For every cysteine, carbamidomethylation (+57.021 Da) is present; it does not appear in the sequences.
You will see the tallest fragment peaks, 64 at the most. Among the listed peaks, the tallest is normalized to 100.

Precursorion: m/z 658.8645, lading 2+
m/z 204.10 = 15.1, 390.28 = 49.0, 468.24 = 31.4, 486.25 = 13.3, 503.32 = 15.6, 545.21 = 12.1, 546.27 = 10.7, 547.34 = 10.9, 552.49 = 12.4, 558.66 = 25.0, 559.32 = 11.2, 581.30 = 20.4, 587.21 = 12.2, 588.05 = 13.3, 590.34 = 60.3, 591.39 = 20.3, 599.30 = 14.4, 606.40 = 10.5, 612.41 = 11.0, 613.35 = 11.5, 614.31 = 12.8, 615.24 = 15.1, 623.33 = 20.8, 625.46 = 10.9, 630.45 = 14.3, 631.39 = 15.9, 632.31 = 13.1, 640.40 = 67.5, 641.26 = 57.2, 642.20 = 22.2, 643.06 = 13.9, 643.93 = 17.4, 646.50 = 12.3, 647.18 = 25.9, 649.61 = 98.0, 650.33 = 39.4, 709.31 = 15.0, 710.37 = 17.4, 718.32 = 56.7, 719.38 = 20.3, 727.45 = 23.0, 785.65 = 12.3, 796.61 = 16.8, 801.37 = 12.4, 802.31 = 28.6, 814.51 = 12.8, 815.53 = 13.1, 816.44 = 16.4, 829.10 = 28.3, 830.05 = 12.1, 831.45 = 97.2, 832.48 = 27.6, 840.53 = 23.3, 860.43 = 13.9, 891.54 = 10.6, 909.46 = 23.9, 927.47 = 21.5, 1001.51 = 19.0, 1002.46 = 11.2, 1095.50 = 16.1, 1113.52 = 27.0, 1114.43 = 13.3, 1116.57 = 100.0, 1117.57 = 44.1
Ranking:
* TVDGLLQSLWGK (prob. 0.99)
Mods: none
Calculated monoisotopic mass: 1315.7136 Da
Explained intensity: 56%
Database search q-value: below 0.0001
Protein match: Torsin-1A-interacting protein 1/2 AAA+ activator domain-containing protein (CGI_10018932, K1Q486)
Protein positions: 265-276
Protein's organism: Magallana gigas
Measured neutral mass: 1315.714 Da
Order not fixed by the main ion series: T1-V2, G4-L5, G11-K12
Identified fragments: 204.10 y2+ | 390.28 y3+ | 468.24 b5-H2O+ | 486.25 b5+ | 503.32 y4+ | 581.30 b6-H2O+ | 590.34 y5+ | 591.39 y5+ isotope | 599.30 b6+ | 649.61 p-H2O++ | 709.31 b7-H2O+ | 710.37 b7-NH3+ | 718.32 y6+ | 719.38 y6+ isotope | 727.45 b7+ | 814.51 b8+ or y7-NH3+ | 831.45 y7+ | 832.48 y7+ isotope | 909.46 b9-H2O+ | 927.47 b9+ | 1001.51 y9+ | 1002.46 y9+ isotope | 1095.50 b10-H2O+ | 1113.52 b10+ | 1114.43 b10+ isotope | 1116.57 y10+ | 1117.57 y10+ isotope

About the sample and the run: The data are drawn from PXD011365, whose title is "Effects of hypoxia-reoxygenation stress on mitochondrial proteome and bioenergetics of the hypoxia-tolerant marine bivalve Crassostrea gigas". Derived from Magallana gigas. Experimental condition: material: gill mitochondria; extract: phosphoprotein-enriched mitochondrial proteins. Digestion protease: trypsin. Fragment masses are of low resolution, good to about 0.5 m/z.